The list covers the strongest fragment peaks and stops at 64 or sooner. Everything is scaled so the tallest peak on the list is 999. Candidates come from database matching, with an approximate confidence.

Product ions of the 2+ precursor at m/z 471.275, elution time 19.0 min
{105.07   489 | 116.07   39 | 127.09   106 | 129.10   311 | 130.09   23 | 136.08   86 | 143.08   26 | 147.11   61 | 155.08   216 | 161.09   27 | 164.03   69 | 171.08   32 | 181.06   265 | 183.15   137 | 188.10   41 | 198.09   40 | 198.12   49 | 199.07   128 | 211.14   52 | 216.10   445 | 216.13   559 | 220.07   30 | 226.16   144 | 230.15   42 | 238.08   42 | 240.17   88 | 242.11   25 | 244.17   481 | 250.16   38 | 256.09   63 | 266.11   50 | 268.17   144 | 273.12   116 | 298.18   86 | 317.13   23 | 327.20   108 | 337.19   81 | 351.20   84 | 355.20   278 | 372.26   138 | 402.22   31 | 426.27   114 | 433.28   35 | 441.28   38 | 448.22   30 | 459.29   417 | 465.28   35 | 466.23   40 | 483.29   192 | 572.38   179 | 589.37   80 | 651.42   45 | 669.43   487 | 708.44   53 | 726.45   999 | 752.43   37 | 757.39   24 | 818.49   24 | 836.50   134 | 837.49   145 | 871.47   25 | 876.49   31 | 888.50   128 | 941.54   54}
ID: SQGPISKPK - 0.99
Modified residues: none
Observed mass: 940.535 Da
Explained peaks: 726.45 y7; 216.13 internal-SK; 669.43 y6; 244.17 y2; 216.10 b2; 459.29 y4; 129.10 y1-H2O; 355.20 internal-GPIS; 155.08 internal-GP; 572.38 y5; 837.49 y8-NH3; 226.16 y2-H2O; 268.17 internal-GPI; 372.26 y3; 183.15 internal-PI-CO; 836.50 y8-H2O; 199.07 b2-NH3; 273.12 b3; 426.27 internal-PISK; 127.09 internal-GP-CO; 298.18 internal-PIS; 256.09 b3-NH3; 147.11 y1; 941.54 parent; 708.44 y7-H2O; 211.14 internal-PI; 198.12 internal-SK-H2O; 651.42 y6-H2O; 230.15 y4^2; 188.10 a2; 198.09 b2-H2O; 466.23 b5-NH3; 441.28 y4-H2O; 130.09 y1-NH3

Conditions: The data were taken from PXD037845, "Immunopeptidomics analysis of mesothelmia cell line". The biological source of the sample is Homo sapiens. Protease treatment was omitted before the peptides were measured. The instrument used was Orbitrap Fusion.